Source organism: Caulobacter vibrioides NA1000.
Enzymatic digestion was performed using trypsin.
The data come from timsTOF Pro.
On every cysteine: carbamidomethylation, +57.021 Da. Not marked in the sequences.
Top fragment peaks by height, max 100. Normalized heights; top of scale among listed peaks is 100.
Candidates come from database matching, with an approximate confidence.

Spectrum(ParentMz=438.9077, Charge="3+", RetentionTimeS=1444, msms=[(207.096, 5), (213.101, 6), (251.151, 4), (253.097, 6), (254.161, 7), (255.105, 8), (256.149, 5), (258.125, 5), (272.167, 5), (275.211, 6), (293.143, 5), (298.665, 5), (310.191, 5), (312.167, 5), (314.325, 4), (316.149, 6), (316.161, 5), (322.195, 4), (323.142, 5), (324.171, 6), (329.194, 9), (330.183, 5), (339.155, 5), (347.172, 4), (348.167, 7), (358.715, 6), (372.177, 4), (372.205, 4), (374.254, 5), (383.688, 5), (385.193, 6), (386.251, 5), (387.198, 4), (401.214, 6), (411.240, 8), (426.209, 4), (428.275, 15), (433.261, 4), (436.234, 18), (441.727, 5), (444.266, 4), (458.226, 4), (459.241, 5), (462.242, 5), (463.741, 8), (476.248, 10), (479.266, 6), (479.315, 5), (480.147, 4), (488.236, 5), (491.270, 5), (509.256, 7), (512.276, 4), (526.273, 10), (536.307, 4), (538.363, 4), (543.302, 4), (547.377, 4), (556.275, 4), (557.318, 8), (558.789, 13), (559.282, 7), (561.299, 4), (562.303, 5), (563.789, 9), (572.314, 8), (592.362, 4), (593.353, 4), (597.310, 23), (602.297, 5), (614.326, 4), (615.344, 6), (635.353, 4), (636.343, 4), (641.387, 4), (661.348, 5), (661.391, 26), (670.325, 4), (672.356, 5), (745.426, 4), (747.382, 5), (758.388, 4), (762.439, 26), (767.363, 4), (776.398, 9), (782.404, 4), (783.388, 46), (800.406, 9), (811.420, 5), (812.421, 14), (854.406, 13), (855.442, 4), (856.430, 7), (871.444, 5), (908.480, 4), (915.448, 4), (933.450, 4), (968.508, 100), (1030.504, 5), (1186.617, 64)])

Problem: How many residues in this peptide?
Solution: 11 amino acid residues.

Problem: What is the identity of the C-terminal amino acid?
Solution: The residue is arginine (R).

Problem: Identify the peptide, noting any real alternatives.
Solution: KAFPAWADRPR - 0.99

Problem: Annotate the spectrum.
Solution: 272.167 -> y2+, 428.275 -> y3+, 543.302 -> y4+, 614.326 -> y5+, 800.406 -> y6+, 871.444 -> y7+, 436.234 -> y7++, 968.508 -> y8+, 1186.617 -> y10+, 444.266 -> b4+, 254.161 -> y2-H2O+, 411.240 -> y3-NH3+, 526.273 -> y4-NH3+, 597.310 -> y5-NH3+, 298.665 -> y5-H2O++, 782.404 -> y6-H2O+, 783.388 -> y6-NH3+, 476.248 -> y8-NH3++, 329.194 -> b3-H2O+, 330.183 -> b3-NH3+, 258.125 -> internal AW

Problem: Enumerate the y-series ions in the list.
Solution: y2, y3, y4, y5, y6, y7, y8 and y10.

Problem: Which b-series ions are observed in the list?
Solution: b4.